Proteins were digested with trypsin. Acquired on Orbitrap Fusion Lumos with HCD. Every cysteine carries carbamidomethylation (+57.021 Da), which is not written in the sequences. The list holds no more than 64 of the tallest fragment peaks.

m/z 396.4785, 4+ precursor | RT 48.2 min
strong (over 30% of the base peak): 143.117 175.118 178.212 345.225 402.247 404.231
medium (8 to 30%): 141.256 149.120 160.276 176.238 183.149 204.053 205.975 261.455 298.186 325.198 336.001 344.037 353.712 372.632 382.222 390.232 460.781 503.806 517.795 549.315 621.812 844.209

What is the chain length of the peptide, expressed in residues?
Number of residues: 13.

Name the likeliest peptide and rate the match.
RK[+114.0429]HLGTLNFGGIR
Confidence in the match: 99%
Other candidates: nothing close

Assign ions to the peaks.
175.118	y1
325.198	b4(2+)
345.225	y3
353.712	b5(2+)
382.222	b2-NH3
402.247	y4
404.231	b6(2+)
460.781	b7(2+)
517.795	b8(2+)
549.315	y5

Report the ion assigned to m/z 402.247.
The peak at m/z 402.247 is assigned to y4, which represents the last 4 residues (GGIR), charge 1+.